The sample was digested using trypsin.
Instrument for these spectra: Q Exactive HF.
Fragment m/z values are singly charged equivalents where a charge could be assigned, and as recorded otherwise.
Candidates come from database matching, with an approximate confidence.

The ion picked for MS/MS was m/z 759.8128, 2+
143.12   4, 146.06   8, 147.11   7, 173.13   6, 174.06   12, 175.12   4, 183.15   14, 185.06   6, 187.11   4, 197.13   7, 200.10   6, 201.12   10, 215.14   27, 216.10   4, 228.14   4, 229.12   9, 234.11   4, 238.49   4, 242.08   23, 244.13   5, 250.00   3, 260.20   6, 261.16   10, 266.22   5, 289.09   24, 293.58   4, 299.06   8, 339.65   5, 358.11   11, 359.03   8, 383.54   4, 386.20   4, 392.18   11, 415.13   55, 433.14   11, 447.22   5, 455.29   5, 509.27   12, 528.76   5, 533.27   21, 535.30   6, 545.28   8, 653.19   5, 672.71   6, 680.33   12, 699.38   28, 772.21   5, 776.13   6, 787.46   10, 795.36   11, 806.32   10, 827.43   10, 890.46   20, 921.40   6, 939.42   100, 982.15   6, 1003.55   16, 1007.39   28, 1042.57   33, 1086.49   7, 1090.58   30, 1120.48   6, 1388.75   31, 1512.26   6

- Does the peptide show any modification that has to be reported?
  Yes; acetylation on the N-terminus.

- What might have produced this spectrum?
  (ac)-MDSGFGSDFGGTGGGK
Confidence: confident

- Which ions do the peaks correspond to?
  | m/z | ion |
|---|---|
| 146.06 | a1 |
| 147.11 | y1 |
| 174.06 | b1 |
| 187.11 | y2-NH3 |
| 216.10 | int GGT |
| 244.13 | y3-NH3 |
| 261.16 | y3 |
| 289.09 | b2 |
| 358.11 | b3-H2O |
| 415.13 | b4-H2O |
| 433.14 | b4 |
| 533.27 | y7 |
| 680.33 | y8 |
| 795.36 | y9 |
| 921.40 | y11-H2O |
| 939.42 | y11 |
| 1086.49 | y12 |

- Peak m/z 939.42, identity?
  Peak at m/z 939.42, assigned y11: the last 11 residues (GSDFGGTGGGK), charge 1+.